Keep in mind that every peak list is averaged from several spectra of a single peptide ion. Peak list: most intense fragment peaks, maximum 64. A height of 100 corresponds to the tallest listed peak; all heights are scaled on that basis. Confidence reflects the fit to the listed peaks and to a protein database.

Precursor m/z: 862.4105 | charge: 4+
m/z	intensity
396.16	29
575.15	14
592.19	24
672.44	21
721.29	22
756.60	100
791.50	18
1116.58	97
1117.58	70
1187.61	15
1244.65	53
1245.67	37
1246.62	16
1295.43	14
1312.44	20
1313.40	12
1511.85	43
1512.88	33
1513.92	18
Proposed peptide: M[Oxidation]TEDVQM[Oxidation]N[Deamidated]DSEPQPAASAPAVGAPALSTLHHLK
Confidence: possible
Other possibilities: M[Oxidation]TEDVQ[Deamidated]M[Oxidation]NDSEPQPAASAPAVGAPALSTLHHLK (unlikely); M[Oxidation]TEDVQM[Oxidation]NDSEPQ[Deamidated]PAASAPAVGAPALSTLHHLK (unlikely)
Localization is not certain.
Fragment assignments for the first candidate:
ion	m/z
b5-NH3 or y18-H2O 3+	575.15
b5	592.19
y13 2+	672.44
y15 2+	756.60
y10	1116.58
y10 isotope	1117.58
y11	1187.61
y12	1244.65
y12 isotope	1245.67
b11-H2O	1295.43
y15	1511.85
y15 isotope	1512.88

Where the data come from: The sample material stems from Zea mays. Fragment ions were generated by HCD. Fragment m/z values are accurate only to about 0.5.